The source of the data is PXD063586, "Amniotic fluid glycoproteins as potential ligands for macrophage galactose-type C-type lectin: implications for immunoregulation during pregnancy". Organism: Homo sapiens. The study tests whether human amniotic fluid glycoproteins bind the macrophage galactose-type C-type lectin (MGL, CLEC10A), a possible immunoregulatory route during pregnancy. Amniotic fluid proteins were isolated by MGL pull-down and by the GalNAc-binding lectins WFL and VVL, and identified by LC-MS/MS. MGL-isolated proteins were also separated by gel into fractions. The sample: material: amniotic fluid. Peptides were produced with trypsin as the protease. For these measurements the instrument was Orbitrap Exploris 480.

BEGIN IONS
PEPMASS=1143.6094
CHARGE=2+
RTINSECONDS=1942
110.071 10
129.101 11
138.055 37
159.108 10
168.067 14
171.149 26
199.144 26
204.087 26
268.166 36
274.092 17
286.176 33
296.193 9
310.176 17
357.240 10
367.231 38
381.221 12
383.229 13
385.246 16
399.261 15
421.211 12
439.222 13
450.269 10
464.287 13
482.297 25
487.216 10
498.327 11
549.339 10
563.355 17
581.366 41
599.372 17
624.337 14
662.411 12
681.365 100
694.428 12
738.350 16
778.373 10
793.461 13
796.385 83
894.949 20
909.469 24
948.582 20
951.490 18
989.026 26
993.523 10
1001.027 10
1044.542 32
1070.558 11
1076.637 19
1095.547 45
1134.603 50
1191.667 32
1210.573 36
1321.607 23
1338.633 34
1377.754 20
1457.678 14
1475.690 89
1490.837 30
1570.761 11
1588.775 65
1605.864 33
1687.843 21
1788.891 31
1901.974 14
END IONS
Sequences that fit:
  VVSVLTVLHQDWLNGK[+58.0055]EYK (50%)
Neutral mass: 2285.204 Da
Fragment ions:
110.071: immonium H
129.101: y1-H2O
171.149: a2
199.144: b2
268.166: b3-H2O
286.176: b3
310.176: y2
367.231: b4-H2O
385.246: b4
399.261: internal VSVL
421.211: y3-H2O
439.222: y3
487.216: internal NGK[+58.0055]E
498.327: b5
581.366: b6-H2O
599.372: b6
738.350: y11²⁺
778.373: y6-H2O
796.385: y6
894.949: y14²⁺
909.469: y7
948.582: b9
951.490: y15²⁺
989.026: b17²⁺
1001.027: y16²⁺
1044.542: y17²⁺
1070.558: b18²⁺
1076.637: b10
1095.547: y8
1134.603: precursor-H2O²⁺
1191.667: b11
1210.573: y9
1321.607: y10-NH3
1338.633: y10
1377.754: b12
1457.678: y11-H2O
1475.690: y11
1490.837: b13
1570.761: y12-H2O
1588.775: y12
1687.843: y13
1788.891: y14
1901.974: y15